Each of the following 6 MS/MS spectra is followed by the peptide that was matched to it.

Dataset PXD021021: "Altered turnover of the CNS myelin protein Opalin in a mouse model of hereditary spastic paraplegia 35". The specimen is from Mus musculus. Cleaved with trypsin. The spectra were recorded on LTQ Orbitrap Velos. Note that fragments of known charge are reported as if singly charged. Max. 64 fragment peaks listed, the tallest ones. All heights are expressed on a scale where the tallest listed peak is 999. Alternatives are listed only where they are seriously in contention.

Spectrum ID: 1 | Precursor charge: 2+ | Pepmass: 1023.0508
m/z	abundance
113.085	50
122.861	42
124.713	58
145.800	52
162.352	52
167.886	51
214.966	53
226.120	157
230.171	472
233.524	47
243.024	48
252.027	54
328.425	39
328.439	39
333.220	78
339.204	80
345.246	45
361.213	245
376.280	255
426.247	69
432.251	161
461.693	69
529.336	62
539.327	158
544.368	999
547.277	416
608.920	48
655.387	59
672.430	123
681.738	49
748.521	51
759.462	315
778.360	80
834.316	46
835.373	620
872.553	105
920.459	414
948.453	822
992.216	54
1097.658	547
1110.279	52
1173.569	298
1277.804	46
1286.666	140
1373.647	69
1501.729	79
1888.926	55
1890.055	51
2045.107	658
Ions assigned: 226.120 (int. PQ), 230.171 (whole tag), 333.220 (a1+), 339.204 (int. LPQ), 361.213 (b1+), 376.280 (y1+), 432.251 (b2+), 544.368 (y3+), 547.277 (b3+), 672.430 (y4+), 759.462 (y5+), 778.360 (b5+), 835.373 (b6+), 872.553 (y6+), 920.459 (a7+), 948.453 (b7+), 1097.658 (y8+), 1173.569 (b9+), 1286.666 (b10+), 1501.729 (b12+), 2045.107 (p+)
Peptide candidates:
  (tmt)-MADC(pam)GGLPQISQPAK(tmt) (99%)

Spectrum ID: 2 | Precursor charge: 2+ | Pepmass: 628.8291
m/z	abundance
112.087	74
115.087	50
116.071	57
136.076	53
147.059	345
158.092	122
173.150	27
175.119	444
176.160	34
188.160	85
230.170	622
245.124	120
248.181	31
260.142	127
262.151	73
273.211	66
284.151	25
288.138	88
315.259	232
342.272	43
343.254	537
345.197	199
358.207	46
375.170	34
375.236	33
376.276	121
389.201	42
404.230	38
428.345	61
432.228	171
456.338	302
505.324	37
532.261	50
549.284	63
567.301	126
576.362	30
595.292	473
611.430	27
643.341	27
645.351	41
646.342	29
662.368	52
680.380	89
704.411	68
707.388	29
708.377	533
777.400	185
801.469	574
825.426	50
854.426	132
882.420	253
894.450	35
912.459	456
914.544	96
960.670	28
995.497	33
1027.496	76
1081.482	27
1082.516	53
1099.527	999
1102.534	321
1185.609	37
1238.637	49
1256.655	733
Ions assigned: 112.087 (imm(R-NH3)), 136.076 (imm(Y)), 158.092 (y1-NH3+), 175.119 (y1+), 230.170 (whole tag), 245.124 (y2-NH3+), 262.151 (y2+), 345.197 (b1+), 358.207 (y3-NH3+), 375.170 (int. C(pam)LS), 375.236 (y3+), 404.230 (a2+), 432.228 (b2+), 532.261 (y4-NH3+), 549.284 (y4+), 567.301 (a3+), 595.292 (b3+), 662.368 (y5+), 680.380 (a4+), 708.377 (b4+), 825.426 (y6+), 854.426 (a5+), 882.420 (b5+), 894.450 (y7-H2O+), 912.459 (y7+), 995.497 (b6+), 1256.655 (p+)
Peptide candidates:
  (tmt)-DSYLC(pam)LSR (99%)

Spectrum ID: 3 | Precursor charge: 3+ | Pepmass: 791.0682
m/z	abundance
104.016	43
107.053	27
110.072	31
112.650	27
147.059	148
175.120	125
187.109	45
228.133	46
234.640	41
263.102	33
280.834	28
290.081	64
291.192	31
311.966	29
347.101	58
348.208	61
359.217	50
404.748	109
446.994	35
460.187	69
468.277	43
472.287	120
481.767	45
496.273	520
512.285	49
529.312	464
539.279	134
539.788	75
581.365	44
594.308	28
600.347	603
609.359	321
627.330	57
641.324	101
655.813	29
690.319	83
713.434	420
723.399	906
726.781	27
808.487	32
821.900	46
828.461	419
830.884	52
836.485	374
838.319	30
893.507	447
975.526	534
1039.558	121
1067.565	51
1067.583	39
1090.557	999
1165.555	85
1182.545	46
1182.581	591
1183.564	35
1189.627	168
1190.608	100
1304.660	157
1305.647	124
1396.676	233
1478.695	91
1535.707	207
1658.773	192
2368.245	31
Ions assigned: 110.072 (imm(H)), 175.120 (y1+), 228.133 (y4-NH3++), 263.102 (int. DF), 290.081 (int. C(pam)D), 347.101 (int. GC(pam)D), 359.217 (b1+), 460.187 (int. LGC(pam)D), 468.277 (a2+), 472.287 (y4+), 496.273 (b2+), 512.285 (y5-NH3+), 529.312 (y5+), 581.365 (a3+), 600.347 (y6+), 609.359 (b3+), 641.324 (b9++), 713.434 (y7+), 723.399 (b4+), 808.487 (a5+), 828.461 (y8+), 836.485 (b5+), 893.507 (b6+), 975.526 (y9+), 1039.558 (a7+), 1067.565 (b7+), 1090.557 (y10+), 1165.555 (b8-NH3+), 1182.581 (b8+), 1189.627 (y11+), 1304.660 (y12+), 1396.676 (b10+), 1478.695 (y13+), 1535.707 (y14+), 1658.773 (b12+)
Peptide candidates:
  (tmt)-EHINLGC(pam)DVDFDIAGPSIR (99%)

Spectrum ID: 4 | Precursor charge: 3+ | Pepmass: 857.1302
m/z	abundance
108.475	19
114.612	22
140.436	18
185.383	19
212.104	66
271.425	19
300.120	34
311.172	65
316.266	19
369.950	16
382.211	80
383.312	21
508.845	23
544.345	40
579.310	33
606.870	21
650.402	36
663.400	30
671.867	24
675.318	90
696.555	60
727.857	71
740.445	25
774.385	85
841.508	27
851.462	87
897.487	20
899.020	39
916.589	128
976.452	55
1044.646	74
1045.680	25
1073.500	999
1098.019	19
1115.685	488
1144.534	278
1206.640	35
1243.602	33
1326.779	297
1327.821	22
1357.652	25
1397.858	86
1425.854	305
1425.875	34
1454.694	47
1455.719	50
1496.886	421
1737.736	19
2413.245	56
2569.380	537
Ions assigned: 212.104 (int. PN), 300.120 (int. PSD), 311.172 (int. PNV), 382.211 (int. APNV), 606.870 (b8++), 675.318 (y8+), 727.857 (y16++), 774.385 (y9+), 851.462 (p-NH3+++), 916.589 (b4+), 976.452 (y11+), 1044.646 (b6+), 1073.500 (y12+), 1115.685 (b7+), 1144.534 (y13+), 1243.602 (y14+), 1326.779 (b9+), 1357.652 (y15+), 1397.858 (a10+), 1425.854 (b10+), 1454.694 (y16+), 1496.886 (b11+), 2569.380 (p+)
Peptide candidates:
  (tmt)-IK(tmt)TDGAAPNVAPSDVGGGGGTNR (90%)

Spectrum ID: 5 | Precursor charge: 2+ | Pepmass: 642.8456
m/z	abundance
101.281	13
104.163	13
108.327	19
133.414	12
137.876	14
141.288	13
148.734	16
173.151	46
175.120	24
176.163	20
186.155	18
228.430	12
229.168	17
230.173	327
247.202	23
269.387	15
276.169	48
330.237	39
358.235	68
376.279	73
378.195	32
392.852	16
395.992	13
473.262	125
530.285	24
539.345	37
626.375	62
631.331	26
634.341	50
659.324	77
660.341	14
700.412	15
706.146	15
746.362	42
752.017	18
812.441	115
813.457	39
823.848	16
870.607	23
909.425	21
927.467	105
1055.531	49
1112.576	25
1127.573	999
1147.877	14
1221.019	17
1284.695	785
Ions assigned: 230.173 (whole tag), 330.237 (a1+), 358.235 (b1+), 376.279 (y1+), 473.262 (b2+), 530.285 (b3+), 539.345 (y2+), 626.375 (y3+), 631.331 (a4+), 634.341 (p-NH3++), 659.324 (b4+), 746.362 (b5+), 812.441 (y5+), 909.425 (b6+), 927.467 (y6+), 1284.695 (p+)
Peptide candidates:
  (tmt)-QDGESYK(tmt) (99%)

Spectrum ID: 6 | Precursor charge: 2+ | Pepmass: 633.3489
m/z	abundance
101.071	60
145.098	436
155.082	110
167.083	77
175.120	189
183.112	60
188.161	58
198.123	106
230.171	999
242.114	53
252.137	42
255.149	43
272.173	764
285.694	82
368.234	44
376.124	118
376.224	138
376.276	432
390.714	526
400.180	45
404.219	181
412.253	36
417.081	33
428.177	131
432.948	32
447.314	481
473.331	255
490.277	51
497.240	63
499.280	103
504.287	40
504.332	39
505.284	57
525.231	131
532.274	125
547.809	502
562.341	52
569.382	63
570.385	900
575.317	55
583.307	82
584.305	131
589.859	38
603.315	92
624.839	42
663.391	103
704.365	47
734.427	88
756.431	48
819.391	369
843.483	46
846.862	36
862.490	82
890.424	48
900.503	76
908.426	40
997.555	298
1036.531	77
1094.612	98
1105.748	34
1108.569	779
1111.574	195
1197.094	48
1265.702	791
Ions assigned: 101.071 (imm(Q)), 230.171 (whole tag), 376.224 (a1+), 376.276 (y1+), 404.219 (b1+), 447.314 (y2+), 504.287 (a2+), 532.274 (b2+), 562.341 (y3+), 575.317 (a3+), 603.315 (b3+), 624.839 (p-NH3++), 663.391 (y4+), 704.365 (b4+), 734.427 (y5+), 819.391 (b5+), 862.490 (y6+), 890.424 (b6+), 1265.702 (p+)
Peptide candidates:
  (tmt)-C(pam)QATDAK(tmt) (99%)